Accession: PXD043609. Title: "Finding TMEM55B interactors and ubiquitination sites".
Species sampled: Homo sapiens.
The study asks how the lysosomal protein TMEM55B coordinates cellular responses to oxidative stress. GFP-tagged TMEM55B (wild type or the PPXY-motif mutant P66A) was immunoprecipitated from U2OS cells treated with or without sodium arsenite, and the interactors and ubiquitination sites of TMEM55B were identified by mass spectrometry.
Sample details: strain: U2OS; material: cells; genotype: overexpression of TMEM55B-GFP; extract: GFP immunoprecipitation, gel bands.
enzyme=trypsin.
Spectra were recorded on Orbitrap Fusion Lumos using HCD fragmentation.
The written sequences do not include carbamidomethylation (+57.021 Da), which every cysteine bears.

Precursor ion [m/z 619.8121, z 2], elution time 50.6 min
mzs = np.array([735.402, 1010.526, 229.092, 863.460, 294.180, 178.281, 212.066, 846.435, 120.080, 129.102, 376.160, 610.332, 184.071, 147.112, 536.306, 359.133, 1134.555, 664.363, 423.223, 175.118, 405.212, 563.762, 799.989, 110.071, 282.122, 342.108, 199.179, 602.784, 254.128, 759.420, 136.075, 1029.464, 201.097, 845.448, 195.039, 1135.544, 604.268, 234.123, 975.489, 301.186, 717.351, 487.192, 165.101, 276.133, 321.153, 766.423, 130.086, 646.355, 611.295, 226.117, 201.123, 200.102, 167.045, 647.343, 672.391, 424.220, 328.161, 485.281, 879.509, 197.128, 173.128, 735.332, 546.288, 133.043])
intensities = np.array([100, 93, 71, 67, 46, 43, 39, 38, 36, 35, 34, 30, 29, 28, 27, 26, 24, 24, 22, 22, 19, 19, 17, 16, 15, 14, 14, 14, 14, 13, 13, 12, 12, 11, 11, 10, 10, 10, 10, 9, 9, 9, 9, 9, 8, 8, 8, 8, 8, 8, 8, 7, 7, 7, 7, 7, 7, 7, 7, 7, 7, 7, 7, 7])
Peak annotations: 147.112 y1 | 294.180 y2 | 423.223 y3 | 536.306 y4 | 664.363 y5 | 735.402 y6 | 863.460 y7 | 1010.526 y8 | 229.092 b2 | 376.160 b3 | 129.102 y1-H2O | 130.086 y1-NH3 | 405.212 y3-H2O | 646.355 y5-H2O | 647.343 y5-NH3 | 845.448 y7-H2O | 846.435 y7-NH3 | 212.066 b2-NH3 | 359.133 b3-NH3 | 487.192 b4-NH3 | 201.097 a2 | 611.295 parent-NH3 2+ | 200.102 int(QA) | 276.133 int(FQ) | 328.161 int(QAQ) | 120.080 F immonium
Candidate: NNFQAQLEFK
ID confidence: 0.99
Modifications: none
Formula: C56H83N15O17
Mass error: +0.4 ppm
Protein: Oxysterol-binding protein-related protein 5 (OSBPL5, Q9H0X9)
Location: 562-571
Organism: Homo sapiens
Order not shown by the fragments: none